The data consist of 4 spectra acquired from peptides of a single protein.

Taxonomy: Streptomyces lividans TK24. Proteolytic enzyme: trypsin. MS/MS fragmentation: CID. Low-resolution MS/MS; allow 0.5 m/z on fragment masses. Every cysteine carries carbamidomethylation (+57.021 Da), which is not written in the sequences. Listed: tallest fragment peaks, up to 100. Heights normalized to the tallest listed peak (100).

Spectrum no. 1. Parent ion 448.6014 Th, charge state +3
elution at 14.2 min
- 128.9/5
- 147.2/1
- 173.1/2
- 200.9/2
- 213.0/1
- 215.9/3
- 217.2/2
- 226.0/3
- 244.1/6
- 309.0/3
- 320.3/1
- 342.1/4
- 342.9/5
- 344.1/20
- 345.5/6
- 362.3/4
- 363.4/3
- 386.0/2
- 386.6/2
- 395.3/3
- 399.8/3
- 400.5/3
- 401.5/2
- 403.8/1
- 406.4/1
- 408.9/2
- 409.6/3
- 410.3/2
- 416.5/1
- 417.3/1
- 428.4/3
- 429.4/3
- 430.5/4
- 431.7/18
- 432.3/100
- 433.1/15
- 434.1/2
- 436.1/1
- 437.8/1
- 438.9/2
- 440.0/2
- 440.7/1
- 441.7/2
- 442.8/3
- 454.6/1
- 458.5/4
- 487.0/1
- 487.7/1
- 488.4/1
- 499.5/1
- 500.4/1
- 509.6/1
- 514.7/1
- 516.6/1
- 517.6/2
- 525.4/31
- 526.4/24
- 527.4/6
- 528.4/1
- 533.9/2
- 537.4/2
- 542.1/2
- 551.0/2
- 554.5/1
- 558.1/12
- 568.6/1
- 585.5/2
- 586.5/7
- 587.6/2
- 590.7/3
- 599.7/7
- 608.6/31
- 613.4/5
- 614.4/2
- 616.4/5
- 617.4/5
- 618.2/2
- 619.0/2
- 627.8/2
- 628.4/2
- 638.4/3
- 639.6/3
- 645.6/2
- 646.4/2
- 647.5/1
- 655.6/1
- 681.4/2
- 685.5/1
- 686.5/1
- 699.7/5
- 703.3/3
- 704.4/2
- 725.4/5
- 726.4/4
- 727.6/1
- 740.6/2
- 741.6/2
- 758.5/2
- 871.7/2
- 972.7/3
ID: KTSEAQIKITPK
Reliability: almost certain
Peak identities:
- 345.5: y3
- 428.4: b4-18
- 429.4: b4-17
- 458.5: y4
- 558.1: y10^2
- 586.5: y5
- 587.6: y5 isotope
- 608.6: y11^2
- 645.6: b6
- 699.7: y6
- 758.5: b7

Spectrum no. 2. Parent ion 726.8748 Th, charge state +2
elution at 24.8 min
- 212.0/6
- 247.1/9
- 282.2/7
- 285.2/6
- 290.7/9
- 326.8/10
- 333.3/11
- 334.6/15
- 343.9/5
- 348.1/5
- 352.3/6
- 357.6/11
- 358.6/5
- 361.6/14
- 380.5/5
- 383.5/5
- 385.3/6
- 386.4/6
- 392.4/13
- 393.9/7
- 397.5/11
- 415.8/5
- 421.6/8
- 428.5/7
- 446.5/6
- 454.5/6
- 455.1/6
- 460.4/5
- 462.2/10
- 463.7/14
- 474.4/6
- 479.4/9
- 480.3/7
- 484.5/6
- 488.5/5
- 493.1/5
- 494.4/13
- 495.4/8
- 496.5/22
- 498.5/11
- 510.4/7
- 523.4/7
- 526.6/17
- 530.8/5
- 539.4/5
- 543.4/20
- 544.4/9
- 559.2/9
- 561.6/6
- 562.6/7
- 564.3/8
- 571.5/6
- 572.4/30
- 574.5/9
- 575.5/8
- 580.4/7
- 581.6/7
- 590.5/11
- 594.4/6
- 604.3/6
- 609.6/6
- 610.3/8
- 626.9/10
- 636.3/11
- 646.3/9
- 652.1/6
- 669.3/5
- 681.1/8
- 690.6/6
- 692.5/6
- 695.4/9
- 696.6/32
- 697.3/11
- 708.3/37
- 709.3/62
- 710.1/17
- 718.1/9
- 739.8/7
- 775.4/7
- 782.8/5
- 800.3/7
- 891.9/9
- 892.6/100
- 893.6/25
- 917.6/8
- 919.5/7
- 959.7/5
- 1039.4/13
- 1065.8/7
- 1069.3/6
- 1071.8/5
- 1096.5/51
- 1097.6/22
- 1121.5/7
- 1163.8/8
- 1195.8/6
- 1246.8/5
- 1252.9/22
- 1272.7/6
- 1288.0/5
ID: TVGVGM[+15.9949]PVSISFDK
Reliability: almost certain
Peak identities:
- 357.6: b4
- 386.4: a5
- 392.4: y3-17
- 479.4: y4-17
- 496.5: y4
- 543.4: b6-18
- 544.4: b6-18 isotope
- 561.6: b6
- 609.6: y5
- 696.6: y6
- 718.1: parent-18^2
- 892.6: y8
- 893.6: y8 isotope
- 1096.5: y10
- 1097.6: y10 isotope
- 1163.8: a12
- 1195.8: y11
- 1252.9: y12

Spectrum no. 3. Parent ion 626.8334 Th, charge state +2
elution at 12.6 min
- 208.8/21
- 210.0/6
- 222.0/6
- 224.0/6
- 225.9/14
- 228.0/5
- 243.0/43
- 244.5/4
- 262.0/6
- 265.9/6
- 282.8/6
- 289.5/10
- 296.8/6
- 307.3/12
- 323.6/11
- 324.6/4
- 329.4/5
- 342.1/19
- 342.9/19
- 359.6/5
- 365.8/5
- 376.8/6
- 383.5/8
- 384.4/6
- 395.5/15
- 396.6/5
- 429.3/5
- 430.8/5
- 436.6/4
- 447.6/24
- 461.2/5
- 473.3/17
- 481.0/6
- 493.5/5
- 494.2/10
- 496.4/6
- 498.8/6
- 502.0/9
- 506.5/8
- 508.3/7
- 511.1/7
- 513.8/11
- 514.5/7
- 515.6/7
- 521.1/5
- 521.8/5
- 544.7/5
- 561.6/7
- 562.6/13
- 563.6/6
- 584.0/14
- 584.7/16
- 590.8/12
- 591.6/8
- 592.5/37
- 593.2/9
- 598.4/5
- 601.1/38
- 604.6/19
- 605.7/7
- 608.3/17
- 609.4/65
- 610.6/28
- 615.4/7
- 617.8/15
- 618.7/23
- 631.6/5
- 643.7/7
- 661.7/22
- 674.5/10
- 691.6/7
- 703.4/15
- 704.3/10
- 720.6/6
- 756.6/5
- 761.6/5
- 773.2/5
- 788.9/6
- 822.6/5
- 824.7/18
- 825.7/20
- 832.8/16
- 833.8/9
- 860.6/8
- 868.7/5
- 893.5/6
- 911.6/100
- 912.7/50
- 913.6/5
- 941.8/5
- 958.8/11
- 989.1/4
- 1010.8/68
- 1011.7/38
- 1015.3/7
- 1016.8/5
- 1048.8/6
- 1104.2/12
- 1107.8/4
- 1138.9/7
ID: NQVSYVDAKTK
Reliability: almost certain
Peak identities:
- 359.6: y3-17
- 447.6: y4
- 562.6: y5
- 563.6: y5 isotope
- 592.5: b5
- 643.7: y6-18
- 661.7: y6
- 674.5: b6-17
- 691.6: b6
- 824.7: y7
- 860.6: b8-17
- 911.6: y8
- 912.7: y8 isotope
- 1010.8: y9
- 1011.7: y9 isotope
- 1138.9: y10

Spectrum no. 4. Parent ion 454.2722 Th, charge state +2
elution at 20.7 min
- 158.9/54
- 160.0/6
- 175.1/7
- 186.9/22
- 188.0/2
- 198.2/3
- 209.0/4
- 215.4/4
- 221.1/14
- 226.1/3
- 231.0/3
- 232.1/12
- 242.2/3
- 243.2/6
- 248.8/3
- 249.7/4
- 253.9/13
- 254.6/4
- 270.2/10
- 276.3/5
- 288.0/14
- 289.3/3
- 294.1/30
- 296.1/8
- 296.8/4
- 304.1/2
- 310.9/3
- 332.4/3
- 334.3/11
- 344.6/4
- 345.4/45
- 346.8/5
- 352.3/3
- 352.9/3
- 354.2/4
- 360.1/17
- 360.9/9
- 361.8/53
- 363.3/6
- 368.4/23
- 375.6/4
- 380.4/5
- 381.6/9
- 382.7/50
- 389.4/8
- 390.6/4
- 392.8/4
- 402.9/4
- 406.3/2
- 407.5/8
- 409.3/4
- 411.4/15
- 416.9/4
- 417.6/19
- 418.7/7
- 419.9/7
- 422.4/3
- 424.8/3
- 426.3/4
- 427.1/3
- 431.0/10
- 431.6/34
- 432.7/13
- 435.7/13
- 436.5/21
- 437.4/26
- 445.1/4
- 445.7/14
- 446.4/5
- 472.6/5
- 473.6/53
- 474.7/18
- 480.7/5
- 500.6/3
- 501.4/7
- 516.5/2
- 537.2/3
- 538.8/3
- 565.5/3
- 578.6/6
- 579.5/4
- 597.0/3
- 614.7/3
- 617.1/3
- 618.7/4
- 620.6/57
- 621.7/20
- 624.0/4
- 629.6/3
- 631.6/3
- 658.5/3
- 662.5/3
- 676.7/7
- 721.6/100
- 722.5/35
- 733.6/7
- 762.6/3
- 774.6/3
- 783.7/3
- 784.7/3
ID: SVTFKIGR
Reliability: almost certain
Peak identities:
- 232.1: y2
- 270.2: b3-18
- 345.4: y3
- 445.7: parent-18^2
- 473.6: y4
- 474.7: y4 isotope
- 620.6: y5
- 621.7: y5 isotope
- 676.7: b6
- 721.6: y6
- 722.5: y6 isotope
- 733.6: b7

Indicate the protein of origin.
Lipoprotein (SLIV_13700, A0ABN4DSC4).

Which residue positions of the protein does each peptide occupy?
KTSEAQIKITPK (52-63), TVGVGMPVSISFDK (160-173), SVTFKIGR (241-248), NQVSYVDAKTK (249-259).

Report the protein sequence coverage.
The sequence coverage is 45 of 414 residues, equal to 11%.